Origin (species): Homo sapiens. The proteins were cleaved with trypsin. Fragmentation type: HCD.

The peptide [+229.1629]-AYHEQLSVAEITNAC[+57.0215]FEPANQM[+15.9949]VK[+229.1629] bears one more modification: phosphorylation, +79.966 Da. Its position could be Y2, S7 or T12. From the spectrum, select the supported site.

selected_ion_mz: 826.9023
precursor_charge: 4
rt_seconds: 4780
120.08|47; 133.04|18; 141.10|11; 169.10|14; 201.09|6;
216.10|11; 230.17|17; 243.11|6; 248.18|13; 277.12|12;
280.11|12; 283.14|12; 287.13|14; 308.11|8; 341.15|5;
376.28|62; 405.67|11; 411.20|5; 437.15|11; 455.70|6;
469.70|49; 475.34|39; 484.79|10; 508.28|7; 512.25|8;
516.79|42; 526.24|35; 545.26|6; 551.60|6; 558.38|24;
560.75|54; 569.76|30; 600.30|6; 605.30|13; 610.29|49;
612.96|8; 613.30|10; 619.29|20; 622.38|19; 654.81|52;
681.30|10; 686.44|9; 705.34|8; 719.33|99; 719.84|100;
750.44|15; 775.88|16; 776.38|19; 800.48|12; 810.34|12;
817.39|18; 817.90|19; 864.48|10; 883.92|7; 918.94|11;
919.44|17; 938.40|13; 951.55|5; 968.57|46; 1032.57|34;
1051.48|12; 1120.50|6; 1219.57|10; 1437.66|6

The modification resides on Y2; written in full, [+229.1629]-AY[+79.9663]HEQLSVAEITNAC[+57.0215]FEPANQM[+15.9949]VK[+229.1629]. Compatible with b5++ at 469.70, b6++ at 526.24 and b5 at 938.40: Y2. Not compatible: S7. Checked against b5++ at 469.70, b9++ at 654.81 and b10++ at 719.33: Y2 fits, no fit for T12.

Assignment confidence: 0.99
Annotation: 376.28 is y1 | 475.34 is y2 | 622.38 is y3 | 750.44 is y4 | 864.48 is y5 | 1032.57 is y7 | 516.79 is y7++ | 681.30 is b3 | 341.15 is b3++ | 810.34 is b4 | 405.67 is b4++ | 938.40 is b5 | 469.70 is b5++ | 1051.48 is b6 | 526.24 is b6++ | 569.76 is b7++ | 619.29 is b8++ | 654.81 is b9++ | 1437.66 is b10 | 719.33 is b10++ | 775.88 is b11++ | 918.94 is b14++ | 558.38 is y3-CH4SO | 686.44 is y4-CH4SO | 800.48 is y5-CH4SO | 968.57 is y7-CH4SO | 484.79 is y7-CH4SO++ | 508.28 is y7-NH3++ | 1120.50 is b7-H2O | 560.75 is b7-H2O++ | 1219.57 is b8-H2O | 610.29 is b8-H2O++ | 817.39 is b12-H2O++ | 141.10 is int(PA-CO) | 169.10 is int(PA) | 201.09 is int(AE) | 216.10 is int(TN) | 243.11 is int(NQ) | 277.12 is int(FE) | 280.11 is int(C[+57.0215]F-CO) | 283.14 is int(PAN) | 287.13 is int(TNA) | 308.11 is int(C[+57.0215]F) | 411.20 is int(PANQ) | 437.15 is int(C[+57.0215]FE) | 120.08 is imm F | 133.04 is imm C(cam) | 230.17 is whole tag | 719.84 is b10++ iso1 | 776.38 is b11++ iso1 | 817.90 is b12-H2O++ iso1 | 919.44 is b14++ iso1